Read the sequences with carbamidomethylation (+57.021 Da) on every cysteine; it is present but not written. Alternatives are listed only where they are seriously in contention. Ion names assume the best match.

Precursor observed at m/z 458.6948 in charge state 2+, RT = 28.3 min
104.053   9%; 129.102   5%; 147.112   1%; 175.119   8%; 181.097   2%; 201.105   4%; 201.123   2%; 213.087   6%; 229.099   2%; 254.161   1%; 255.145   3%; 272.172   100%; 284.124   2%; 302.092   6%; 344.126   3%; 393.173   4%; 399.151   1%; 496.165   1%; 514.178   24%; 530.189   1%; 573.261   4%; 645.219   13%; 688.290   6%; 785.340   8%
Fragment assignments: 175.119 = y1 | 272.172 = y2 | 573.261 = y5 | 688.290 = y6 | 785.340 = y7 | 393.173 = y7++ | 229.099 = b2 | 344.126 = b3 | 530.189 = b5 | 645.219 = b6 | 254.161 = y2-H2O | 255.145 = y2-NH3 | 201.105 = a2 | 213.087 = int(PD) | 284.124 = int(PDA) | 399.151 = int(PDAD) | 514.178 = int(PDADD) | 104.053 = imm. M
Shortlist:
1. MPDADDPR (confidence 99%)
Chemical formula: C36H57N11O15S | Backbone bonds with an ion: 6 of 7 | Observed mass: 915.375 Da | Order not shown by the fragments: A4-D5

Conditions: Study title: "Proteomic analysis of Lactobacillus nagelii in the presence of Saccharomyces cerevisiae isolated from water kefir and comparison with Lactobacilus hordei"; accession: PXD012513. The sample: organism: Liquorilactobacillus hordei; strain: TMW 1.1822; material: whole culture cells; treatment: none (single culture); time: 10 hour; medium: water kefir medium. The peptides come from proteins digested with trypsin. Mass spectrometer Q Exactive HF, fragmentation HCD.